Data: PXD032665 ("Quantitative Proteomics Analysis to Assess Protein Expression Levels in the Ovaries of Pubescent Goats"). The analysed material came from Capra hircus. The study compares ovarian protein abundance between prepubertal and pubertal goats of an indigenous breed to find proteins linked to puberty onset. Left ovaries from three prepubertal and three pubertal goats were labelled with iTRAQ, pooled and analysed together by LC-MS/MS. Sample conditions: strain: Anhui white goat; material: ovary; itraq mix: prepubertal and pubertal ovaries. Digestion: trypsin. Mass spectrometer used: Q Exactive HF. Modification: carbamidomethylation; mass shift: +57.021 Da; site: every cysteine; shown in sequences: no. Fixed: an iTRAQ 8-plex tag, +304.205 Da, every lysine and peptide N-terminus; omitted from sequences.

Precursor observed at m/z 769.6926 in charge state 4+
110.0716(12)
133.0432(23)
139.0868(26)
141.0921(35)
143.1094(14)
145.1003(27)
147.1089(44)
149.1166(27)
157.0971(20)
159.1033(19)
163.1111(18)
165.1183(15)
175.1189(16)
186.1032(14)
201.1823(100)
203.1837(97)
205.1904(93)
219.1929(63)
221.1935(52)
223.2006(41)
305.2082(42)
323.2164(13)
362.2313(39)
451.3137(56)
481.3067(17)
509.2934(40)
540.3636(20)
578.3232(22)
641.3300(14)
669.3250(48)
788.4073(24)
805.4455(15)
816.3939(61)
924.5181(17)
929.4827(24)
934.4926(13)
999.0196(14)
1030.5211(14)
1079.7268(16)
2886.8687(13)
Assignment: GFCFITFKEEEPVKK (prob. 0.99)
Modified residues: only the fixed ones
Chemical formula: C115[13C]28H227N31[15N]4O36S
Calculated mass: 3074.7549 Da
Precursor error: -4.4 ppm
Matched intensity: 36%
Bond coverage: 10 of 14
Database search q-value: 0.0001
Measured neutral mass: 3074.741 Da
Assignments: 816.3939 = b(4); 451.3137 = y(1); 669.3250 = b(3); 305.2082 = whole tag; 509.2934 = b(2); 362.2313 = b(1); 929.4827 = b(5); 133.0432 = imm C(cam); 540.3636 = y(4)(2+); 481.3067 = a(2); 1079.7268 = y(4); 805.4455 = b(8)(2+); 641.3300 = a(3); 999.0196 = b(11)(2+); 1030.5211 = b(6); 934.4926 = b(10)(2+)